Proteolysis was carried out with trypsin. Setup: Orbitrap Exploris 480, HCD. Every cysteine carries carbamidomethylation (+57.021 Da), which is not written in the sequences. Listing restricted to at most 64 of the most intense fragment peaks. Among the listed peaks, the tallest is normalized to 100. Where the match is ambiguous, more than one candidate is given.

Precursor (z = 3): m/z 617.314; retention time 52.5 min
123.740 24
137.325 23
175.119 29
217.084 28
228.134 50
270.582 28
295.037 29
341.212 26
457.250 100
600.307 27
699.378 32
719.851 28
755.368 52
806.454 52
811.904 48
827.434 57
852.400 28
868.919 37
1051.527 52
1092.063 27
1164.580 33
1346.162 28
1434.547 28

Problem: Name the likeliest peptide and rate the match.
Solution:
  INLANCISHQIEPANR [confident]

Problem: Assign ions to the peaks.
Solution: y1 = 175.119, b2 = 228.134, b3 = 341.212, y4 = 457.250, y6 = 699.378, y12 2+ = 719.851, y13 2+ = 755.368, y14 2+ = 811.904, y7 = 827.434, y15 2+ = 868.919, y9 = 1051.527

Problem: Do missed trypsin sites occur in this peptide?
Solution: Count: 0.

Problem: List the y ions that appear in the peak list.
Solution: y1, y4, y6, y7, y9, y12, y13, y14 and y15.